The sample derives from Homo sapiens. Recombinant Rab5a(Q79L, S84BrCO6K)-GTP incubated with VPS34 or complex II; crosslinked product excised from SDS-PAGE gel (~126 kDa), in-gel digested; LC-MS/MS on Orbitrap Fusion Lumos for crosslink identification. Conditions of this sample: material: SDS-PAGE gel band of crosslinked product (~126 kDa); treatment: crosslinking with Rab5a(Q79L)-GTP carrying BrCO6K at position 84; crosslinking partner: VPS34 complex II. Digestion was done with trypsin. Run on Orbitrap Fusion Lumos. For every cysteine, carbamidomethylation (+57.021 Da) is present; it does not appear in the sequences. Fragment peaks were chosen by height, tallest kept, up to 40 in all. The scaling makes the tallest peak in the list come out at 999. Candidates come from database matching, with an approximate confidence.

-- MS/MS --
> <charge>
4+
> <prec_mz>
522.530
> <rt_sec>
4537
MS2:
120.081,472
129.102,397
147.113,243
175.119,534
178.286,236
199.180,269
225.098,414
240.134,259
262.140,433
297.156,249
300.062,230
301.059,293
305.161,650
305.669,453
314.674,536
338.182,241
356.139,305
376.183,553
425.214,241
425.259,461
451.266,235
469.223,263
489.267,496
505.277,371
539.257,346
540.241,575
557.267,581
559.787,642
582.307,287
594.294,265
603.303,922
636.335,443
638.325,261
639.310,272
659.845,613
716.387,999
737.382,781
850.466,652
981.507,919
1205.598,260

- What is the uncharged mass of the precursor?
  The value is 2086.091 Da, the product of (m/z − 1.00728) and 4.

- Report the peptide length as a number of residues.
  18 residues long.

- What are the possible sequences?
  QKANDVLLSHMITFLNDK (0.99)

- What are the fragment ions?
  120.081 is b2-H2O++, 129.102 is y1-H2O, 147.113 is y1, 225.098 is internal SH, 240.134 is b2-NH3, 262.140 is y2, 338.182 is internal LSH, 356.139 is internal SHM, 376.183 is y3, 425.214 is b4-NH3, 451.266 is internal LLSH, 469.223 is internal LSHM, 489.267 is y4, 539.257 is b5-H2O, 540.241 is b5-NH3, 557.267 is b5, 559.787 is y9++, 594.294 is y10-H2O++, 603.303 is y10++, 636.335 is y5, 638.325 is b6-H2O, 639.310 is b6-NH3, 659.845 is y11++, 716.387 is y12++, 737.382 is y6, 850.466 is y7, 981.507 is y8, 1205.598 is y10

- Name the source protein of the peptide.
  Phosphoinositide 3-kinase regulatory subunit 4 (PIK3R4, Q99570), residues 571 to 588.

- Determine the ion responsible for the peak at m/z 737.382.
  The ion y6 accounts for m/z 737.382: the last 6 residues (TFLNDK), charge 1+.